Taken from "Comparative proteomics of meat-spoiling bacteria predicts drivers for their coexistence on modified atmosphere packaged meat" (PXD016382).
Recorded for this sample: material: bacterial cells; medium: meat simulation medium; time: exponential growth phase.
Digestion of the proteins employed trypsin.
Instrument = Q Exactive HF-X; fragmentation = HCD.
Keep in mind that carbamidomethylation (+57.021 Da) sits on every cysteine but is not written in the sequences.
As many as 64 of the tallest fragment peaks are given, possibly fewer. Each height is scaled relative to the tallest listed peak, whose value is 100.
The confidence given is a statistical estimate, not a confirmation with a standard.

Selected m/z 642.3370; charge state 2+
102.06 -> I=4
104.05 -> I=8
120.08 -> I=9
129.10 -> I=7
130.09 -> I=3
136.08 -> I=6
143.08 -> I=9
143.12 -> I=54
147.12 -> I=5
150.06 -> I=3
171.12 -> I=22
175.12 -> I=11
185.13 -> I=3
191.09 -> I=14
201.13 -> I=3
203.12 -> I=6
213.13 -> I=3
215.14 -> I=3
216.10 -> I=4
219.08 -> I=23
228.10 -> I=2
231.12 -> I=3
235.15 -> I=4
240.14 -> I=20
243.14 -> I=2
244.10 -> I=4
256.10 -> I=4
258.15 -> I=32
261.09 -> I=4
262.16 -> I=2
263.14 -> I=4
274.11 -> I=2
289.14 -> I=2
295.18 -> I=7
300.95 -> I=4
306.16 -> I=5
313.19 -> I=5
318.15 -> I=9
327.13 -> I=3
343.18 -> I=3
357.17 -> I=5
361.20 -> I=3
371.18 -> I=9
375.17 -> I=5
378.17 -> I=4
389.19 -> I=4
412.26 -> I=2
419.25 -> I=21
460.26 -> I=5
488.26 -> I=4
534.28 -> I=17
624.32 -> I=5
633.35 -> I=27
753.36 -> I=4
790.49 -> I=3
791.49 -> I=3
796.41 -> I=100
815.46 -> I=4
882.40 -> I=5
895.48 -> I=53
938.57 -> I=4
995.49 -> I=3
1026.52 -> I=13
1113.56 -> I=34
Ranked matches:
1. GISMVYVDIMR: near certain, 99%
PTMs: none
Formula: C56H94N14O16S2
Intensity explained: 79%
Backbone bonds with an ion: 9 of 10
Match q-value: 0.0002
Species: Carnobacterium maltaromaticum
Neutral mass: 1282.659 Da
Labelled peaks: 175.12: y1; 306.16: y2; 419.25: y3; 534.28: y4; 633.35: y5; 796.41: y6; 895.48: y7; 1026.52: y8; 1113.56: y9; 171.12: b2; 258.15: b3; 389.19: b4; 488.26: b5; 289.14: y2-NH3; 240.14: b3-H2O; 371.18: b4-H2O; 143.12: a2; 361.20: a4; 460.26: a5; 191.09: internal SM-CO; 201.13: internal IS; 203.12: internal MV-CO; 219.08: internal SM; 231.12: internal MV; 235.15: internal VY-CO; 263.14: internal VY; 318.15: internal SMV; 378.17: internal YVD; 104.05: imm M; 136.08: imm Y